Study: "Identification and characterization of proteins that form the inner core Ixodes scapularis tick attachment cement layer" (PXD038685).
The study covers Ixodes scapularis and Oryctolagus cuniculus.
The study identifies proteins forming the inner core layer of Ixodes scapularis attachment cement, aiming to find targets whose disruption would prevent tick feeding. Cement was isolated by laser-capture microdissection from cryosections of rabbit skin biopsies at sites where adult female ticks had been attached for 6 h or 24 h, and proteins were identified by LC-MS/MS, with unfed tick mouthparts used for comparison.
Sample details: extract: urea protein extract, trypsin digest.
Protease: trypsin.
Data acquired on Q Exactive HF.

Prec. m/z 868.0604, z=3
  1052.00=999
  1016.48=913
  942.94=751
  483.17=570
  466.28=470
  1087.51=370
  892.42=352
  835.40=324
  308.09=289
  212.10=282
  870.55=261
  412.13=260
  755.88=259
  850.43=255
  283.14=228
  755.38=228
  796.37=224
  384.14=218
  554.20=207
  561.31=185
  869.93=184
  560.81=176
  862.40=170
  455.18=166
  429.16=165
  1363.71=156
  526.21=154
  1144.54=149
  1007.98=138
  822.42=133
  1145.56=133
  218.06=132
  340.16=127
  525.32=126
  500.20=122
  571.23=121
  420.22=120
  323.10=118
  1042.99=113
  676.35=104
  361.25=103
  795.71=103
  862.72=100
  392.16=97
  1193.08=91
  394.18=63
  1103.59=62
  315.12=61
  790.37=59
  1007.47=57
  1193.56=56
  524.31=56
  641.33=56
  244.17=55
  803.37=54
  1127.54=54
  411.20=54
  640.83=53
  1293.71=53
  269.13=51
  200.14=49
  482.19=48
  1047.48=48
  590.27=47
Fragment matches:
466.28 y4
420.22 y7^2 +C[Carbamidomethyl]GR
560.81 y10^2 +PAI
640.83 y11^2 +C[Carbamidomethyl]
676.35 y12^2 +A
755.38 y14^2 +GT
835.40 y15^2 +C[Carbamidomethyl]
892.42 y16^2 +N
942.94 y17^2 +T
1016.48 y18^2 +F
1052.00 y19^2 +A
1087.51 y20^2 +A
1144.54 y21^2 +N
1193.08 y22^2 +P
795.71 y22^3
218.06 b2 +C[Carbamidomethyl]G
315.12 b3 +P
429.16 b4 +N
500.20 b5 +A
571.23 b6 +A
822.42 y7-NH3
1103.59 y10-NH3
1007.47 y18-H2O^2
1007.98 y18-NH3^2
1042.99 y19-H2O^2
412.13 b4-NH3
482.19 b5-H2O
483.17 b5-NH3
554.20 b6-NH3
212.10 internal PN
269.13 internal GPN
283.14 internal PNA
340.16 internal GPNA
561.31 y10^2+i
641.33 y11^2+i
755.88 y14^2+i
Rank 1: C[Carbamidomethyl]GPNAAFTNC[Carbamidomethyl]GTAC[Carbamidomethyl]PAIC[Carbamidomethyl]GRPPPR - 0.99
PTMs: carbamidomethylation on C1, carbamidomethylation on C10, carbamidomethylation on C14 and carbamidomethylation on C18; Mass error: +5.2 ppm; Explained intensity: 72%; Bonds covered: 14 of 23; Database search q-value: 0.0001; Measured neutral mass: 2601.159 Da; Order not shown by the fragments: C1-G2, G11-T12, P15-I17, C18-R20, P21-R24